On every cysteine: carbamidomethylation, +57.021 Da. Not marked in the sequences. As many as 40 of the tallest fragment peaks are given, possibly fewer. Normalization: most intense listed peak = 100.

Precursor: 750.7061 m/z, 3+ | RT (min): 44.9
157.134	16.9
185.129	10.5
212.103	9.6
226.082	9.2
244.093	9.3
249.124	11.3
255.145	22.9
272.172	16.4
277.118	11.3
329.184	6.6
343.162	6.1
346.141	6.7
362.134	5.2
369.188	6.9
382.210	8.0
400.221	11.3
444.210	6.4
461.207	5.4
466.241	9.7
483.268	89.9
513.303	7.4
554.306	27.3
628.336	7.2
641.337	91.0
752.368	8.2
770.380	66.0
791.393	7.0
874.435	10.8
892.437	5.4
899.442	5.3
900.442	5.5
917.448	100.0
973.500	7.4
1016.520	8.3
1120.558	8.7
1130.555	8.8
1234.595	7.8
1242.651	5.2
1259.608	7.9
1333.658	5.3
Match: ALGSAIDYTVENVFESAPNPR, very high
Molecular formula: C99H152N26O34
Precursor error: +0.0 ppm
Intensity explained: 97%
Bond coverage: 16 of 20
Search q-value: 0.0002
Precursor neutral mass: 2249.096 Da
Order not shown by the fragments: A1-L2, G3-S4, P18-N19, P20-R21
Annotation:
  157.134 a2
  185.129 b2
  212.103 internal-PN
  226.082 internal-EN-H2O
  244.093 internal-EN
  249.124 internal-FE-CO
  255.145 y2-NH3
  272.172 y2
  277.118 internal-FE
  329.184 b4
  343.162 internal-VEN
  369.188 y3-NH3
  382.210 b5-H2O
  400.221 b5
  444.210 internal-TVEN
  466.241 y4-NH3
  483.268 y4
  513.303 b6
  554.306 y5
  628.336 b7
  641.337 y6
  752.368 y7-H2O
  770.380 y7
  791.393 b8
  874.435 b9-H2O
  892.437 b9
  899.442 y8-H2O
  900.442 y8-H2O isotope
  917.448 y8
  973.500 b10-H2O
  1016.520 y9
  1120.558 b11
  1130.555 y10
  1234.595 b12
  1259.608 y11
  1333.658 b13

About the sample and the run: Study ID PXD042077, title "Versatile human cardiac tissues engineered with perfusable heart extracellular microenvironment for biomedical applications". Origin (species): Sus scrofa domesticus. Recorded for this sample: material: decellularized heart extracellular matrix hydrogel. The digestion used trypsin. Fragmentation by HCD; spectra measured on Q Exactive HF.